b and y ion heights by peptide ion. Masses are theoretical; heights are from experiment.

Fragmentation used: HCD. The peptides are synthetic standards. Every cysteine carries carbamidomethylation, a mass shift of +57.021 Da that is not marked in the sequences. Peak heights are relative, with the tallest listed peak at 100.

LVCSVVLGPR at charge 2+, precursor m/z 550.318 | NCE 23
213.160 35 b2
272.172 4 y2
329.193 28 y3
373.190 17 b3
442.277 15 y4
444.242 76 y8^2
460.222 4 b4
493.776 11 y9^2
541.346 26 y5
559.291 8 b5
640.414 9 y6
658.359 7 b6
727.446 33 y7
771.443 7 b7
828.465 1 b8
887.477 100 y8
986.545 2 y9

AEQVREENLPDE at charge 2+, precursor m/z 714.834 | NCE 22
201.087 1 b2
263.087 2 y2
329.146 2 b3
360.140 100 y3
473.224 5 y4
478.725 2 b8^2
535.267 4 b9^2
583.794 2 b10^2
584.315 2 b5
641.307 2 b11^2
842.400 1 b7
956.443 3 b8
1069.527 34 b9

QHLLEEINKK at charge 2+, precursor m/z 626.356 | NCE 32
147.113 38 y1
266.125 38 b2
275.208 28 y2
379.209 36 b3
389.251 29 y3
492.293 3 b4
493.798 5 y8^2
502.335 21 y4
553.304 14 b9^2
562.327 36 y9^2
631.377 31 y5
750.378 9 b6
760.420 53 y6
863.462 5 b7
873.504 84 y7
977.505 3 b8
986.588 100 y8
1105.600 3 b9

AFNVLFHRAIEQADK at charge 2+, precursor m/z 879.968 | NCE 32
147.113 73 y1
219.113 56 b2
262.140 34 y2
333.156 100 b3
432.224 52 b4
461.235 29 y4
528.791 21 b9^2
545.308 17 b5
590.278 24 y5
607.817 10 y10^2
649.854 29 b11^2
664.359 25 y11^2
713.883 54 b12^2
749.402 15 b13^2
770.915 24 y13^2
774.399 20 y7
806.915 66 b14^2
829.436 10 b7
844.449 13 y14^2
930.500 32 y8
985.537 16 b8
1067.559 58 y9
1169.658 26 b10
1214.628 76 y10
1298.700 46 b11
1327.712 50 y11
1426.780 23 y12
1540.823 11 y13
1612.823 14 b14

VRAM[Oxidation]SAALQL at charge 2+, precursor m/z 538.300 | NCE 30
132.102 14 y1
260.160 16 y2
316.663 12 b6^2
352.181 21 b7^2
373.245 3 y3
408.723 10 b8^2
474.249 4 b4
561.281 3 b5
632.318 15 b6
703.356 100 b7
816.440 63 b8
944.498 12 b9

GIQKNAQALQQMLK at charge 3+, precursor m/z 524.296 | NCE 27
147.113 40 y1
171.113 54 b2
260.197 16 y2
299.171 14 b3
306.677 8 b6^2
324.181 4 y5^2
370.706 14 b7^2
380.723 16 y6^2
391.237 14 y3
406.225 20 b8^2
416.241 2 y7^2
427.266 4 b4
515.789 16 y9^2
519.296 30 y4
541.309 4 b5
572.811 2 y10^2
590.825 6 b11^2
612.346 20 b6
636.858 42 y11^2
647.354 90 y5
700.888 100 y12^2
740.405 18 b7
760.439 56 y6
811.442 38 b8
831.476 78 y7
924.526 6 b9
959.534 8 y8
1030.571 4 y9
1144.614 10 y10

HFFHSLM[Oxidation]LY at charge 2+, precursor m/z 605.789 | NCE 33
182.081 13 y1
285.135 24 b2
295.165 9 y2
328.651 22 b5^2
385.193 32 b6^2
432.203 6 b3
442.201 4 y3
458.710 100 b7^2
515.252 5 b8^2
569.262 7 b4
656.294 10 b5
769.378 9 b6
916.413 11 b7
926.444 3 y7
1073.512 1 y8

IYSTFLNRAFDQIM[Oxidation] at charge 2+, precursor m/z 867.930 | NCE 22
166.053 100 y1
277.155 28 b2
279.137 79 y2
364.187 15 b3
407.196 21 y3
522.223 41 y4
612.303 11 b5
664.835 7 b11^2
669.291 14 y5
725.387 10 b6
728.865 91 b12^2
729.856 34 y12^2
740.328 13 y6
785.407 64 b13^2
811.388 9 y13^2
839.430 4 b7
896.429 15 y7
995.531 23 b8
1010.472 33 y8
1066.568 22 b9
1123.556 22 y9
1213.636 57 b10
1270.625 13 y10
1328.663 30 b11
1371.673 10 y11
1456.722 34 b12
1458.705 26 y12
1569.806 23 b13

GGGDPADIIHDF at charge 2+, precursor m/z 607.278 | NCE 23
115.050 5 b2
166.086 29 y1
172.072 12 b3
281.113 6 y2
287.099 87 b4
384.151 8 b5
418.172 18 y3
455.188 9 b6
464.232 100 y8^2
521.746 10 y9^2
531.256 14 y4
550.256 6 y10^2
570.215 8 b7
578.767 3 y11^2
644.340 10 y5
683.299 10 b8
796.384 6 b9
830.404 9 y7
927.457 90 y8
933.442 4 b10
1042.484 2 y9
1099.505 2 y10

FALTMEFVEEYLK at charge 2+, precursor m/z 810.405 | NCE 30
147.113 14 y1
219.113 100 b2
260.197 10 y2
332.197 22 b3
423.260 14 y3
433.245 13 b4
552.303 18 y4
564.285 1 b5
594.286 4 y9^2
681.345 26 y5
693.328 4 b6
780.414 25 y6
927.482 50 y7
1056.525 66 y8
1187.565 62 y9
1288.613 72 y10
1401.697 25 y11
1472.734 4 y12

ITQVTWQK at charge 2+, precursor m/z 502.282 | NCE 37
147.113 29 y1
215.139 35 b2
275.171 59 y2
281.653 4 y4^2
343.198 5 b3
442.266 2 b4
461.251 80 y3
562.298 100 y4
661.367 72 y5
789.425 29 y6
890.473 43 y7

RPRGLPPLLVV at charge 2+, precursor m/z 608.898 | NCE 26
118.086 4 y1
217.155 11 y2
254.161 11 b2
410.262 5 b3
444.282 11 b8^2
500.824 69 b9^2
550.359 100 b10^2
580.368 10 b5
637.428 16 y6
887.557 6 b8
963.635 11 y9
1000.641 12 b9
1060.688 5 y10